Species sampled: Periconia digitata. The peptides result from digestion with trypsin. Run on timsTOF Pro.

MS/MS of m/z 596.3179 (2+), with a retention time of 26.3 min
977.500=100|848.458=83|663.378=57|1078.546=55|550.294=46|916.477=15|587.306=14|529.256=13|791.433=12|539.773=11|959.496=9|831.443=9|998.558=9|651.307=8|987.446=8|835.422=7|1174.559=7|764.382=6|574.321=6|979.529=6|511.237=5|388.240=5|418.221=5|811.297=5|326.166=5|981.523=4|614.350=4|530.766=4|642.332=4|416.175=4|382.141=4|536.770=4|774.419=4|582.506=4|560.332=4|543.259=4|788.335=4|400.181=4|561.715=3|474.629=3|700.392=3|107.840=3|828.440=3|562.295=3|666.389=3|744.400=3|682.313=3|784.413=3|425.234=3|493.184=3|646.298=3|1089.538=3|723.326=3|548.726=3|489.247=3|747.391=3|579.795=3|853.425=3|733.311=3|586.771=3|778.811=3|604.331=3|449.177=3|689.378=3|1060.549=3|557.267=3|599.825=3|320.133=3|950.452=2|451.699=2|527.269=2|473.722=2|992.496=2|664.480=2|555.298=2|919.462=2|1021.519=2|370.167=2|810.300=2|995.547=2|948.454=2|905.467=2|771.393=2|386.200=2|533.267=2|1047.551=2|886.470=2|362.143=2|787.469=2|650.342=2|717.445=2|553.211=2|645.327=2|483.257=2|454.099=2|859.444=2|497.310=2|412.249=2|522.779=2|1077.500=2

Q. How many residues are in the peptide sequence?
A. 10 amino acid residues.

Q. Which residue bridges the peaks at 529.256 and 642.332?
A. The difference is 113.076, which corresponds to leucine or isoleucine (L/I), residue mass 113.084.

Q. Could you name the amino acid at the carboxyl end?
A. Residue: arginine (R).

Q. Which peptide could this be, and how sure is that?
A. {"ITEGQIFIDR": "almost certain"}

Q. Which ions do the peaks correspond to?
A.
  326.166 b3-H2O
  386.200 y3-NH3
  416.175 internal TEGQ
  489.247 y8 2+
  529.256 b5
  530.766 y9-H2O 2+
  533.267 y4-NH3
  539.773 y9 2+
  550.294 y4
  587.306 precursor-H2O 2+
  614.350 a6
  642.332 b6
  663.378 y5
  771.393 b7-H2O
  774.419 y6-NH3
  791.433 y6
  831.443 y7-NH3
  848.458 y7
  959.496 y8-H2O
  977.500 y8
  1060.549 y9-H2O
  1078.546 y9

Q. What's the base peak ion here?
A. Peak at m/z 977.500, assigned y8: the last 8 residues (EGQIFIDR), charge 1+.

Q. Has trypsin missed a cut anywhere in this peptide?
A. No.